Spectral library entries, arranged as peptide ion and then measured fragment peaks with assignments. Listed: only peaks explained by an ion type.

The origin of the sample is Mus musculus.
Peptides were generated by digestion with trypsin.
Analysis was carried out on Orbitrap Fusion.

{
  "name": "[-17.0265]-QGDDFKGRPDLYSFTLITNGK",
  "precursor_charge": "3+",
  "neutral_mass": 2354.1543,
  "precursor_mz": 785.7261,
  "m_z": [120.081, 129.102, 130.086, 136.075, 147.113, 204.134, 301.151, 318.179, 399.114, 419.225, 444.212, 550.240, 645.389, 846.890, 980.535, 1099.465, 1809.999],
  "i": [100, 57, 22, 59, 39, 49, 22, 21, 44, 62, 22, 30, 32, 47, 28, 23, 30],
  "ion": ["Imm-F", "y1-H2O", "y1-NH3", "Imm-Y", "y1", "y2", "y3-NH3", "y3", "b4", "y4", "b8(2+)", "b10(2+)", "y6", "b15-H2O(2+)", "y9", "b10", "y16"]
}
Reliability: 99%

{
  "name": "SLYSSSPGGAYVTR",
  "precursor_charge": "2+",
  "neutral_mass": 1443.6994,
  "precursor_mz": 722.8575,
  "m_z": [136.076, 173.129, 175.120, 201.123, 223.108, 233.091, 251.104, 276.167, 283.141, 346.179, 349.151, 364.188, 375.237, 410.719, 433.210, 451.220, 538.301, 545.272, 607.273, 609.339, 666.359, 803.403, 820.432, 890.436, 907.462, 976.486, 994.492, 995.500, 1063.510, 1081.526, 1082.527, 1244.593],
  "i": [55, 35, 5, 26, 6, 2, 11, 4, 2, 3, 3, 10, 3, 11, 4, 2, 5, 3, 2, 2, 6, 4, 100, 3, 28, 2, 28, 29, 3, 38, 46, 12],
  "ion": ["Imm-Y", "a2", "y1", "b2", "int. YS-CO", "int. YS-H2O", "int. YS", "y2", "int. PGGA", "b3-H2O", "int. GGAY", "b3", "y3", "y8(2+)", "b4-H2O", "b4", "y4", "int. PGGAYV", "b6-H2O", "y5", "y6", "y8-NH3", "y8", "y9-NH3", "y9", "y10-H2O", "y10", "y10 13C", "y11-H2O", "y11", "y11 13C", "y12"]
}
Reliability: 99%

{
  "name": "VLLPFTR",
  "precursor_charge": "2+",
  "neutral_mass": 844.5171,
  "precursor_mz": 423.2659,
  "m_z": [120.081, 158.092, 175.119, 183.149, 185.165, 211.145, 213.160, 217.134, 221.129, 245.129, 249.122, 259.141, 260.647, 276.168, 346.179, 406.211, 502.275, 503.261, 520.288, 615.359, 616.350, 633.372, 746.459],
  "i": [2, 2, 16, 2, 73, 3, 50, 7, 2, 7, 2, 6, 20, 8, 3, 3, 3, 14, 100, 3, 6, 47, 12],
  "ion": ["Imm-F", "y1-NH3", "y1", "int. LP-CO", "a2", "int. LP", "b2", "int. PF-CO", "int. FT-CO", "int. PF", "int. FT", "y2-NH3", "y4(2+)", "y2", "int. PFT", "y3-NH3", "y4-H2O", "y4-NH3", "y4", "y5-H2O", "y5-NH3", "y5", "y6"]
}
Reliability: 99%

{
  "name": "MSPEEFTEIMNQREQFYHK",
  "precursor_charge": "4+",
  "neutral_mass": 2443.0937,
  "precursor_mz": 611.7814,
  "m_z": [120.081, 129.102, 130.086, 136.076, 147.113, 191.085, 199.108, 219.080, 227.102, 231.098, 266.161, 284.173, 356.146, 443.178, 503.216, 568.287, 574.219, 616.298, 625.309, 690.827, 733.304, 738.367, 738.854, 747.368, 802.887, 803.387, 811.891, 853.399, 862.414, 935.943, 991.467, 1000.466, 1007.502, 1056.477, 1065.000],
  "i": [56, 43, 13, 50, 22, 41, 20, 25, 43, 14, 17, 35, 64, 11, 24, 13, 15, 15, 67, 100, 12, 13, 22, 87, 12, 16, 50, 11, 39, 29, 22, 27, 17, 11, 11],
  "ion": ["Imm-F", "y1-H2O", "y1-NH3", "Imm-Y", "y1", "a2", "int. PE-CO", "b2", "int. PE", "int. TE", "y2-H2O", "y2", "int. PEE", "int. SPEE", "int. PEEF", "y8(2+)", "b5", "y9-H2O(2+)", "y9(2+)", "y10(2+)", "int. PEEFTE", "y11-H2O(2+)", "y11-NH3(2+)", "y11(2+)", "y12-H2O(2+)", "y12-NH3(2+)", "y12(2+)", "y13-H2O(2+)", "y13(2+)", "y14(2+)", "y15-H2O(2+)", "y15(2+)", "y7", "y16-NH3(2+)", "y16(2+)"]
}
Reliability: 99%